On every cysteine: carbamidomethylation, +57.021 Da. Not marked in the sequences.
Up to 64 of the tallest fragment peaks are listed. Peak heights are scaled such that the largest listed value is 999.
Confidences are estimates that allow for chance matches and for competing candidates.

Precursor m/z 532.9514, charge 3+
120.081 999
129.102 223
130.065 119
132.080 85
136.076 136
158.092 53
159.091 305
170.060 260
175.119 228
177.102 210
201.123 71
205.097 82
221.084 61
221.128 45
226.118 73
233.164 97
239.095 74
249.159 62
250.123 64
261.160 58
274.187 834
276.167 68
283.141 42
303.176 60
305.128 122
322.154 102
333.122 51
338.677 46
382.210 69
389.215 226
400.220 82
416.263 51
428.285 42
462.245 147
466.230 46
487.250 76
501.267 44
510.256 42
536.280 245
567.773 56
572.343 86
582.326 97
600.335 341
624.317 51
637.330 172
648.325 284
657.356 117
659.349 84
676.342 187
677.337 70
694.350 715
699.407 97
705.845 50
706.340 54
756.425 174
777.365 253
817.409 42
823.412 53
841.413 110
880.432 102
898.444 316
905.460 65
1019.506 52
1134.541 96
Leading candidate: GDKVSLVGFGTFDVR [99%]
Modifications: none; Chemical formula: C72H113N19O22; Calculated monoisotopic mass: 1595.8308 Da; Mass error: +1.0 ppm; Intensity explained: 61%; Bond coverage: 11 of 14; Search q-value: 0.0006; Source protein: DNA-binding protein HU (hup, E6MGM2); Location: 39-53; Species: Pseudoramibacter alactolyticus; Neutral mass: 1595.832 Da; Residues the ladder does not order: G1-V4
Peaks accounted for:
m/z 120.081: F immonium
m/z 274.187: y2+
m/z 694.350: y6+
m/z 600.335: b6+
m/z 898.444: y8+
m/z 536.280: y4+
m/z 175.119: y1+
m/z 389.215: y3+
m/z 177.102: internal GF-CO
m/z 676.342: y6-H2O+
m/z 756.425: b8+
m/z 637.330: y5+
m/z 841.413: y7+
m/z 880.432: y8-H2O+
m/z 582.326: b6-H2O+
m/z 699.407: b7+
m/z 572.343: a6+
m/z 400.220: b4+
m/z 205.097: internal GF
m/z 487.250: b5+
m/z 201.123: internal SL
m/z 382.210: b4-H2O+
m/z 158.092: y1-NH3+
m/z 823.412: y7-H2O+
m/z 338.677: y6-H2O++
m/z 428.285: internal KVSL
m/z 283.141: b3-H2O+

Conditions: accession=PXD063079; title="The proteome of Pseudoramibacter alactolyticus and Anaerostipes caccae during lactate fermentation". Organisms in this study: Anaerostipes caccae and Pseudoramibacter alactolyticus. The sample: material: cells; time: mid-exponential phase. Digest: trypsin. MS/MS on Q Exactive, fragmentation by HCD.